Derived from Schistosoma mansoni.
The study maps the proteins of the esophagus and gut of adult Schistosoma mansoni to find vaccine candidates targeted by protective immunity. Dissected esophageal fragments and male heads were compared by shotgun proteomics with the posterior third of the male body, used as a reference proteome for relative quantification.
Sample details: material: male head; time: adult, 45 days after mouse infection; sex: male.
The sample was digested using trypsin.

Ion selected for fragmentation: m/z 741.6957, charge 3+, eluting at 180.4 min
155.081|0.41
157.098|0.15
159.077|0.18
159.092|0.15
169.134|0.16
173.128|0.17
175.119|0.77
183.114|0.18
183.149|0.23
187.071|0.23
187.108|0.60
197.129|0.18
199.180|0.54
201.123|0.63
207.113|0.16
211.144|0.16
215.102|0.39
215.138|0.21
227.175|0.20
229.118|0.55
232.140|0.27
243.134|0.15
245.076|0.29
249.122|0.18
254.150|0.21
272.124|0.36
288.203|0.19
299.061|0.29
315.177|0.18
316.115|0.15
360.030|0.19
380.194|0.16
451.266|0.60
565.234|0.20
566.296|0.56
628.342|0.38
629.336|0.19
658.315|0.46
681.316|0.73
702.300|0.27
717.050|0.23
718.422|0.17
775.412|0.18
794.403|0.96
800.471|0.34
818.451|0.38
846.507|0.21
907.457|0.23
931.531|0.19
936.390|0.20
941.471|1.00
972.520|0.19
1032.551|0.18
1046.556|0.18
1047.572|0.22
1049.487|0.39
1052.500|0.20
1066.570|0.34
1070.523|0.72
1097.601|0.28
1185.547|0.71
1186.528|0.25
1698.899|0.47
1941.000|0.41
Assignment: GPVETSILDYVLSFHGSNC(cam)K [good, 90%]
Elemental formula: C98H151N25O32S | Precursor mass error: -1.1 ppm | Matched intensity: 8% | Bonds covered: 6 of 19 | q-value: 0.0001 | From protein: Putative proteasome inhibitor (G4VGG1) | Location: 23-42 | Taxon: Schistosoma mansoni | Precursor neutral mass: 2222.065 Da | Residues whose order the peaks leave open: G1-P2, E4-V11, S13-F14, G16-K20
Assigned peaks:
155.081|0.41 [b_2]
157.098|0.15 [?]
159.077|0.18 [?]
159.092|0.15 [?]
169.134|0.16 [?]
173.128|0.17 [?]
175.119|0.77 [?]
183.114|0.18 [?]
183.149|0.23 [?]
187.071|0.23 [?]
187.108|0.60 [?]
197.129|0.18 [?]
199.180|0.54 [?]
201.123|0.63 [?]
207.113|0.16 [?]
211.144|0.16 [?]
215.102|0.39 [?]
215.138|0.21 [?]
227.175|0.20 [?]
229.118|0.55 [?]
232.140|0.27 [?]
243.134|0.15 [?]
245.076|0.29 [?]
249.122|0.18 [?]
254.150|0.21 [b_3]
272.124|0.36 [?]
288.203|0.19 [?]
299.061|0.29 [?]
315.177|0.18 [?]
316.115|0.15 [?]
360.030|0.19 [?]
380.194|0.16 [?]
451.266|0.60 [?]
565.234|0.20 [y_5]
566.296|0.56 [?]
628.342|0.38 [?]
629.336|0.19 [?]
658.315|0.46 [?]
681.316|0.73 [?]
702.300|0.27 [y_6]
717.050|0.23 [?]
718.422|0.17 [?]
775.412|0.18 [?]
794.403|0.96 [?]
800.471|0.34 [?]
818.451|0.38 [?]
846.507|0.21 [?]
907.457|0.23 [?]
931.531|0.19 [?]
936.390|0.20 [y_8]
941.471|1.00 [?]
972.520|0.19 [?]
1032.551|0.18 [?]
1046.556|0.18 [?]
1047.572|0.22 [?]
1049.487|0.39 [y_9]
1052.500|0.20 [?]
1066.570|0.34 [?]
1070.523|0.72 [?]
1097.601|0.28 [?]
1185.547|0.71 [?]
1186.528|0.25 [?]
1698.899|0.47 [?]
1941.000|0.41 [?]